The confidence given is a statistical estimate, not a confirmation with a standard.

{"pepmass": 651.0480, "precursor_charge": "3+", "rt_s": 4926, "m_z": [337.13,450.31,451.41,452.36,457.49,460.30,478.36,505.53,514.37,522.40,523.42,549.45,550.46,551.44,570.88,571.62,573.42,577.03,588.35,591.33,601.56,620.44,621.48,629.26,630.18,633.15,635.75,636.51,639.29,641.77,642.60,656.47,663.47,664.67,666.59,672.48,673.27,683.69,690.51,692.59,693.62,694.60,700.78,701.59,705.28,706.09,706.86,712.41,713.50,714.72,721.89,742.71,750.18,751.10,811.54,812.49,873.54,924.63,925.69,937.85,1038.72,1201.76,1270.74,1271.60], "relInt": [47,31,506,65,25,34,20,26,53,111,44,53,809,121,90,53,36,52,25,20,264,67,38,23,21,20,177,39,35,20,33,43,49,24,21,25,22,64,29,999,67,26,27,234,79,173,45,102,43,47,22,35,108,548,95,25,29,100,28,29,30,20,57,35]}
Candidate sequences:
#1 LQDQQVVINYSIVK(+304.21), probability 99%
Molecular formula: C82[13C]7H148N20[15N]2O26; Intensity explained: 73%; Bonds covered: 8 of 13; Protein match: Ena/VASP-like protein (EVL, Q9UI08); Position in protein: 54-67; Organism: Homo sapiens; Neutral mass: 1950.122 Da
Identified fragments:
692.59 b12-H2O++
550.46 y2
751.10 b13++
451.41 y1
601.56 b10++
701.59 b12++
635.75 b11-H2O++
551.44 y2 isotope
712.41 b6
924.63 b8
811.54 b7
570.88 y7++
620.44 y8++
452.36 y1 isotope
1270.74 b11-H2O
514.37 y6++
663.47 y3
713.50 b6 isotope
1271.60 b11-H2O isotope
1038.72 b9
925.69 b8 isotope
812.49 b7 isotope
664.67 y3 isotope
1201.76 b10

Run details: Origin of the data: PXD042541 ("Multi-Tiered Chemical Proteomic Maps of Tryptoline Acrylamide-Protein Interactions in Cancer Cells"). Source species: Homo sapiens. Recorded for this sample: strain: Ramos; material: cells. Peptides were generated by digestion with trypsin. Fragmentation was carried out by CID. MS2 resolution: low (0.5 m/z tolerance).